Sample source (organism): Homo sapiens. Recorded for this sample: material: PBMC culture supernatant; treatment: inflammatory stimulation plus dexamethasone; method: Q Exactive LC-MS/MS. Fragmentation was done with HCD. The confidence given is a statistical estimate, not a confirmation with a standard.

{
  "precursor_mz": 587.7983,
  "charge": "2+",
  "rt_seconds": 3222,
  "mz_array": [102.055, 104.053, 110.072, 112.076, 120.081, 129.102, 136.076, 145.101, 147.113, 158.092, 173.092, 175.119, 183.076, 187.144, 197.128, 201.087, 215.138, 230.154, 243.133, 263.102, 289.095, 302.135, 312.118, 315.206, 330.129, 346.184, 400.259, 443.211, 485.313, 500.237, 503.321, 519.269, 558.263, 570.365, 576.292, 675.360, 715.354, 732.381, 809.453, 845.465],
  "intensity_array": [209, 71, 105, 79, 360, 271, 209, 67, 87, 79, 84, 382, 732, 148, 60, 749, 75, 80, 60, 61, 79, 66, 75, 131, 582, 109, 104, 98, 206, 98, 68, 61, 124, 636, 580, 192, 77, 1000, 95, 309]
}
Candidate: (ac)-SAELGVGC(cam)ALR (0.99)
Modifications: acetylation on the N-terminus and carbamidomethylation on C8; Calculated mass: 1173.5812 Da; Cleavages seen: 7 of 10; Source protein: Pyridoxal phosphate homeostasis protein (PLPBP, O94903); Residues: 8-18; Protein's organism: Homo sapiens; Residues the ladder does not order: S1-A2, C8-L10
Labelled peaks: 102.06: a1, 158.09: y1-NH3, 173.09: a2, 175.12: y1, 183.08: b2-H2O, 201.09: b2, 215.14: EL-CO internal, 243.13: EL internal, 289.10: GC(cam)A internal, 302.14: a3, 312.12: b3-H2O, 330.13: b3, 443.21: b4, 500.24: b5, 519.27: y4, 576.29: y5, 675.36: y6, 715.35: y7-NH3, 732.38: y7, 845.47: y8